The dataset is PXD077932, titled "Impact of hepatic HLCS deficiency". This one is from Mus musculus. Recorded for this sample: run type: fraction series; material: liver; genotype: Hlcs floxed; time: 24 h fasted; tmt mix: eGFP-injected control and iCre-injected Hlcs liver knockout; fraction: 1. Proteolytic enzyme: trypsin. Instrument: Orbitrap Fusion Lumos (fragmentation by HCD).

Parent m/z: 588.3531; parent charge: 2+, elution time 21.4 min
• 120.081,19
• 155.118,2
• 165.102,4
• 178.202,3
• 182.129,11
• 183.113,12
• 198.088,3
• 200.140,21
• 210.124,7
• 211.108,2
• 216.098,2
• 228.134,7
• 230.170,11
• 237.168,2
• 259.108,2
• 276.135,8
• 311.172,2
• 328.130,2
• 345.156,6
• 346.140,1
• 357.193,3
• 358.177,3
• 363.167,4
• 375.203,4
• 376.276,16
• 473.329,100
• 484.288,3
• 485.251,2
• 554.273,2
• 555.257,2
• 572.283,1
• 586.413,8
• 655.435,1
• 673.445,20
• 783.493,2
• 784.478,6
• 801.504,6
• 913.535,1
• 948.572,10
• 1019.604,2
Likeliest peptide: QVFQSLPK(tmt) (confidence 99%)
Precursor error: +0.3 ppm | Matched intensity: 84% | Backbone bonds with an ion: 6 of 7 | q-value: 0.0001 | Protein match: Mitochondrial import inner membrane translocase subunit TIM14 (Dnajc19, Q9CQV7) | Position in protein: 35-42 | Species: Mus musculus | Observed mass: 1174.692 Da | Residues whose order the peaks leave open: Q1-V2
Peak assignments:
y2	473.33
a2	200.14
y4	673.45
imm. F	120.08
y1	376.28
cleaved tag	230.17
y6	948.57
y3	586.41
int(FQ)	276.14
b2	228.13
b2-H2O	210.12
int(FQS-H2O)	345.16
y5-NH3	784.48
y5	801.50
b3	375.20
int(FQS)	363.17
b3-H2O	357.19
int(QS-H2O)	198.09
b3-NH3	358.18
b4-H2O	485.25
y5-H2O	783.49
b2-NH3	211.11
int(QS)	216.10
y4-H2O	655.44
b5-H2O	572.28